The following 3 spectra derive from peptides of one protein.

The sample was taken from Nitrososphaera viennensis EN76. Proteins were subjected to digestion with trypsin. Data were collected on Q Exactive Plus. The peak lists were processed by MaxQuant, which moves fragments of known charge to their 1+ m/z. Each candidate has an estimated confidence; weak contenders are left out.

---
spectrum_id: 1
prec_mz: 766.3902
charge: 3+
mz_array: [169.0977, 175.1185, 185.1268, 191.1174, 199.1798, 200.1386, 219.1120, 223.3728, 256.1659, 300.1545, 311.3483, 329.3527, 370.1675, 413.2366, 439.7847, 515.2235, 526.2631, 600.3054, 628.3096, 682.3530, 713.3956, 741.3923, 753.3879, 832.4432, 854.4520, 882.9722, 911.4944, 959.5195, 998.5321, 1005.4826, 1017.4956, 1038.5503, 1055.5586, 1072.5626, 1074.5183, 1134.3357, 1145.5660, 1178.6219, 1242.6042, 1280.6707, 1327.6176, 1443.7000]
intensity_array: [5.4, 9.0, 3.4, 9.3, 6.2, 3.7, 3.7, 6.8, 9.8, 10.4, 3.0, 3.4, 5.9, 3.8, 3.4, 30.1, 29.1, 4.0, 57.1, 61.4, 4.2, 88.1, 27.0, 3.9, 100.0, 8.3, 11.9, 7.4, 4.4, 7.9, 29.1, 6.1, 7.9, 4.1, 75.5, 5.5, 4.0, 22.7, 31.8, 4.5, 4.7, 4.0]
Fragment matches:
175.1185 y1 +R
526.2631 y4 +YTS
682.3530 y6 +GV
753.3879 y7 +A
854.4520 y8 +T
1017.4956 y9 +Y
1074.5183 y10 +G
1145.5660 y11 +A
1242.6042 y12 +P
515.2235 b4
628.3096 b5 +I
741.3923 b6 +I
911.4944 b8 +IG
998.5321 b9 +S
1055.5586 b10 +G
1280.6707 b13 +PAG
1443.7000 b14 +Y
882.9722 y18-H2O++
713.3956 a6
169.0977 int. PA
Proposed sequence: HYDVIIIGSGPAGYTAGVYTSR
P(correct): 99%
Alternative assignments: none

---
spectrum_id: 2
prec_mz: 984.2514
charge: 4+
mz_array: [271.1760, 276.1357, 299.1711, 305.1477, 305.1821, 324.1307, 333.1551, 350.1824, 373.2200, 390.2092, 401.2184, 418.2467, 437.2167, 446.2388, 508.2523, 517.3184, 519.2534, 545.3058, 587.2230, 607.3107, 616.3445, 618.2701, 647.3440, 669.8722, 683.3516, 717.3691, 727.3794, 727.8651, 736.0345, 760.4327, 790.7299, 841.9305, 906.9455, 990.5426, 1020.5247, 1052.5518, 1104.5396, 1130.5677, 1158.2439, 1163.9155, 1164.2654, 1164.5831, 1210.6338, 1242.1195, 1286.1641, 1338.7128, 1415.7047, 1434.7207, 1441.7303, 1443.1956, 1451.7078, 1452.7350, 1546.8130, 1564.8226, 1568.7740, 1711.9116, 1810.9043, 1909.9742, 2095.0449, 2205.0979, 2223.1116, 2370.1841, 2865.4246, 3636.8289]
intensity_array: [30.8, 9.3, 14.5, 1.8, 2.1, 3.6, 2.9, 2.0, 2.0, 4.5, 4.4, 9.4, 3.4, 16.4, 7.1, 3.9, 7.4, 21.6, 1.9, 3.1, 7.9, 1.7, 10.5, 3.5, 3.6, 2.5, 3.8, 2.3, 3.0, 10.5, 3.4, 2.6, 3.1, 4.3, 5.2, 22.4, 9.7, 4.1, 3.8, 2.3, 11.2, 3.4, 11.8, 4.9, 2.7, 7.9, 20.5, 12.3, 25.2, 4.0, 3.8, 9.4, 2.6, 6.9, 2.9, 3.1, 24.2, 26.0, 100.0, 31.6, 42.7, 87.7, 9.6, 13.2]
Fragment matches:
390.2092 y3 +NTR
519.2534 y4 +E
647.3440 y5 +K
760.4327 y6 +L
990.5426 y8 +MV
1210.6338 y10 +GY
1338.7128 y11 +K
669.8722 y11++
727.3794 y12++ +D
1568.7740 y13 +D
1810.9043 y15 +EL
1909.9742 y16 +V
2095.0449 y18 +GQ
2223.1116 y19 +Q
2370.1841 y20 +F
790.7299 y20+++
1242.1195 y21++ +I
1441.7303 y25++
1130.5677 y30+++
299.1711 b4
446.2388 b5 +F
545.3058 b6 +V
616.3445 b7 +A
1052.5518 b11
1451.7078 b15
1564.8226 b16 +I
1711.9116 b17 +F
2205.0979 y19-H2O
2865.4246 y25-NH3
1434.7207 b15-NH3
717.3691 b15-H2O++
1546.8130 b16-H2O
271.1760 a4
418.2467 a5
517.3184 a6
276.1357 int. FQ
324.1307 int. GHE
333.1551 int. FQG
437.2167 int. IGHE
Proposed sequence: AGGLFVAIGHEPNTSIFQGQVELDDKGYMVLKENTR
P(correct): 99%
Alternative assignments: none

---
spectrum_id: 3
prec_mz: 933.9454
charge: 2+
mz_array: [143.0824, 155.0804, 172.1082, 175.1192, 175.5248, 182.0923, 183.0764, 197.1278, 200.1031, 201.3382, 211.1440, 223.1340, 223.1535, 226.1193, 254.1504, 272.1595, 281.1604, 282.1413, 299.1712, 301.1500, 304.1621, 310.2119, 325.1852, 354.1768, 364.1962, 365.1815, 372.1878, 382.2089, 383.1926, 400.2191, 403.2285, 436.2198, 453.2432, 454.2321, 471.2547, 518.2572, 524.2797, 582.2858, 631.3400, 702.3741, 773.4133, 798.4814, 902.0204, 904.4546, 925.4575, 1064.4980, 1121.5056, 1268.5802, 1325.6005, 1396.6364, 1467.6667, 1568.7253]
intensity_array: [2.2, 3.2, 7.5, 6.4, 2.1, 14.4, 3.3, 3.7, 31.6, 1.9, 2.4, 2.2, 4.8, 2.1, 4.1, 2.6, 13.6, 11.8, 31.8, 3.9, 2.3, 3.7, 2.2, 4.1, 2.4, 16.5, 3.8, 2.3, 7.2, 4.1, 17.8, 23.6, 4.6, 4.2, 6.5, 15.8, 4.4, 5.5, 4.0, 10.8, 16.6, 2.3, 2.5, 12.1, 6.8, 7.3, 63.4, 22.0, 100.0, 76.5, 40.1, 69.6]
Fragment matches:
175.1192 y1 +R
304.1621 y2 +E
403.2285 y3 +V
518.2572 y4 +D
631.3400 y5 +I
702.3741 y6 +A
773.4133 y7 +A
904.4546 y8 +M
1064.4980 y9 +C(+57.02)
1121.5056 y10 +G
1268.5802 y11 +F
1325.6005 y12 +G
1396.6364 y13 +A
1467.6667 y14 +A
1568.7253 y15 +T
200.1031 b2 +QA
299.1712 b3 +V
400.2191 b4 +T
471.2547 b5 +A
182.0923 b2-H2O
183.0764 b2-NH3
281.1604 b3-H2O
282.1413 b3-NH3
382.2089 b4-H2O
383.1926 b4-NH3
453.2432 b5-H2O
454.2321 b5-NH3
524.2797 b6-H2O
582.2858 b7-NH3
172.1082 a2
143.0824 int. AA
254.1504 int. AVT-H2O
272.1595 int. AVT
301.1500 int. TAAG
Proposed sequence: QAVTAAGFGC(+57.02)MAAIDVER
P(correct): 99%
Alternative assignments: none

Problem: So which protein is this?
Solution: Thioredoxin reductase (trxB, A0A060HHJ1).

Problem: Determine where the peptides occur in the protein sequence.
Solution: HYDVIIIGSGPAGYTAGVYTSR (8-29), AGGLFVAIGHEPNTSIFQGQVELDDKGYMVLKENTR (234-269), QAVTAAGFGCMAAIDVER (288-305).

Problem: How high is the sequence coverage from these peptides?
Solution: 76 out of 318 residues (24%).